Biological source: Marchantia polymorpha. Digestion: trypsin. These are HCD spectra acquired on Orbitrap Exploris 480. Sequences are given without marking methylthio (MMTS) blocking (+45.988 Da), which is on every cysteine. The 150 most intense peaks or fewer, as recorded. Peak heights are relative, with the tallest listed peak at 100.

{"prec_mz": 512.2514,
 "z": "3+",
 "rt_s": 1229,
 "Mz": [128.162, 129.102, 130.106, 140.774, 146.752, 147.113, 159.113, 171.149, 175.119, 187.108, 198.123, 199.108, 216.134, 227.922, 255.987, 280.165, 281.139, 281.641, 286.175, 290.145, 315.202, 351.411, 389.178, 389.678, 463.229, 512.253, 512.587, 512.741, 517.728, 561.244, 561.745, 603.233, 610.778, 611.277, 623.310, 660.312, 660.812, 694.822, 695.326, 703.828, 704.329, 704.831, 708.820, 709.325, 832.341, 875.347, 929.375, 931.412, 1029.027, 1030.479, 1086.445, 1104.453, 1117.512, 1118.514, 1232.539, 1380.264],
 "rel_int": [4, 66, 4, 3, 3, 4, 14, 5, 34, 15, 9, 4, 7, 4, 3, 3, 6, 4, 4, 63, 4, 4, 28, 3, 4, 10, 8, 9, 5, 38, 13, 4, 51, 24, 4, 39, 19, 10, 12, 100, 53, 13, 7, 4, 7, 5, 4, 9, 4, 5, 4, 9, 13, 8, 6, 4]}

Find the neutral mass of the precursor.
1533.732 Da, calculated as (m/z − 1.00728) × 3.

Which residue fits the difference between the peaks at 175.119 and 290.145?
The gap comes to 115.026. The residue that fits is aspartate (D), residue mass 115.027.

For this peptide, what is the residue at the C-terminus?
Arginine, symbol R.

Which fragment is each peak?
| m/z | ion |
|---|---|
| 159.113 | int. SV-CO |
| 175.119 | y1 |
| 187.108 | int. SV |
| 198.123 | b2-H2O |
| 199.108 | b2-NH3 |
| 216.134 | b2 |
| 281.139 | y4++ |
| 281.641 | y4++ 13C |
| 286.175 | int. SVV |
| 290.145 | y2 |
| 315.202 | b3 |
| 389.178 | y6++ |
| 389.678 | y6++ 13C |
| 512.253 | p+++ |
| 512.587 | p+++ 13C |
| 517.728 | y9++ |
| 561.244 | y10++ |
| 561.745 | y10++ 13C |
| 610.778 | y11++ |
| 611.277 | y11++ 13C |
| 623.310 | b12++ |
| 660.312 | y12++ |
| 660.812 | y12++ 13C |
| 694.822 | y13-H2O++ |
| 695.326 | y13-H2O++ 13C |
| 703.828 | y13++ |
| 704.329 | y13++ 13C |
| 704.831 | y13++ 13C2 |
| 875.347 | y7-NH3 |
| 1104.453 | y10-NH3 |

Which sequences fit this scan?
#1 KSVVSAADTDRDDR | firm, 99%

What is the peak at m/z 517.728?
You are looking at y9++ at m/z 517.728, which corresponds to the last 9 residues (AADTDRDDR), charge 2+.

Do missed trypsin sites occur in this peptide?
Missed sites: 2, after K1 and R11.

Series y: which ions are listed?
y1, y2, y4, y6, y9, y10, y11, y12 and y13.

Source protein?
HTH OST-type domain-containing protein (AXG93_961s1250, A0A176VRC5), residues 209 to 222 (other genes whose proteins hold it: 1).